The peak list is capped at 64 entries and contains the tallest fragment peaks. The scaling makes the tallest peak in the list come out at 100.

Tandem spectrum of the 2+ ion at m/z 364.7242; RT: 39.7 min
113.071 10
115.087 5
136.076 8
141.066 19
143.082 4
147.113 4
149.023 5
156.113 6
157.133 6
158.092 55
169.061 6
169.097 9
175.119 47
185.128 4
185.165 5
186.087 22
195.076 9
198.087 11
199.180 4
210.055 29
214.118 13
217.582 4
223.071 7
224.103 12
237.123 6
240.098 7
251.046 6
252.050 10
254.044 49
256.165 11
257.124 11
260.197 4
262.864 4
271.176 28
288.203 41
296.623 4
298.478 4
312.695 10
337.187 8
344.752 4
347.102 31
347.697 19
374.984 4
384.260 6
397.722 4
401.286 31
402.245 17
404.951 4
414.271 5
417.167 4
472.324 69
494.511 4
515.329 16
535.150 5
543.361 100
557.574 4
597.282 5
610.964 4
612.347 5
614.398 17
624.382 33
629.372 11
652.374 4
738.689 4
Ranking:
1. NAAAILR | 0.50
2. NAAALLR | 0.50
I/L variants: identical fragment masses.
Marked peaks, taking the likeliest candidate: 543.361 = y5; 472.324 = y4; 158.092 = a2; 175.119 = y1; 288.203 = y2; 401.286 = y3; 271.176 = y2-17; 186.087 = b2; 614.398 = y6; 214.118 = internal AAA; 256.165 = internal AAI; 257.124 = b3; 240.098 = b3-17; 169.061 = b2-17; 157.133 = internal AI-28; 384.260 = y3-17; 115.087 = internal AA-28; 143.082 = internal AA; 185.128 = internal AI

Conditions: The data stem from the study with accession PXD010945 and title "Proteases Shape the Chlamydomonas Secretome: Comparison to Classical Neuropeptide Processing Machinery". Origin (species): Chlamydomonas reinhardtii. Recorded for this sample: material: soluble secretome of mating gametes; extract: SDS-PAGE gel slice, tryptic digest. Enzyme used for proteolysis: trypsin. Recorded on Orbitrap Fusion.